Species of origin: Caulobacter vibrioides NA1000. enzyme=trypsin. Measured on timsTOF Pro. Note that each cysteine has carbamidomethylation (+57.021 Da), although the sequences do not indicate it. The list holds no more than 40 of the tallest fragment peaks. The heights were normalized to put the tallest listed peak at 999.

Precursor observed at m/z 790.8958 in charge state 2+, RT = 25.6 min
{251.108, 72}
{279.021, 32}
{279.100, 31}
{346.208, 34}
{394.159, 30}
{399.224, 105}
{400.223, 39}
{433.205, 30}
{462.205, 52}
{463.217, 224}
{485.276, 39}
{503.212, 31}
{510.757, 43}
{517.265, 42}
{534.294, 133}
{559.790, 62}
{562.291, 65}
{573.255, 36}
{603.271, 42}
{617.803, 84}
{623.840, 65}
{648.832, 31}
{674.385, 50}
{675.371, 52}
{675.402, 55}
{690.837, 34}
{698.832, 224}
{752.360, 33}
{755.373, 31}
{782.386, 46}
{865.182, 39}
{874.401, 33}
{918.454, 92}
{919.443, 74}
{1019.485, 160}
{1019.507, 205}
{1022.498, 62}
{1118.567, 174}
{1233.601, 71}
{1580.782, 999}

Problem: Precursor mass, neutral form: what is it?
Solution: Evaluating 2 × (m/z − 1.00728) gives 1579.777 Da.

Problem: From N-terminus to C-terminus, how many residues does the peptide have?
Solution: It has 15 residues.

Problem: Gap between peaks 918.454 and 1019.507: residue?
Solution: Gap 101.053: threonine (T), residue mass 101.048.

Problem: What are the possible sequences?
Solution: ALYDVTEDEKAAGAK, very strong

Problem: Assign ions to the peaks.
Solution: 346.208 = y4; 400.223 = y5-NH3; 463.217 = b4; 534.294 = a5; 559.790 = y11²⁺; 562.291 = b5; 674.385 = y7; 698.832 = y13²⁺; 755.373 = y14²⁺; 782.386 = p-NH3²⁺; 918.454 = y9; 1019.507 = y10; 1118.567 = y11; 1233.601 = y12; 1580.782 = p

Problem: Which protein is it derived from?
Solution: Protoheme IX farnesyltransferase (ctaB, Q9A301), residues 284 to 298.

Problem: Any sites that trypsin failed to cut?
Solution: The peptide has 1, after K10.

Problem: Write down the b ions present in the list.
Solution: b4 and b5.

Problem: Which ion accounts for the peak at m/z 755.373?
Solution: The peak at m/z 755.373 is the ion y14²⁺, which here means the last 14 residues (LYDVTEDEKAAGAK), charge 2+.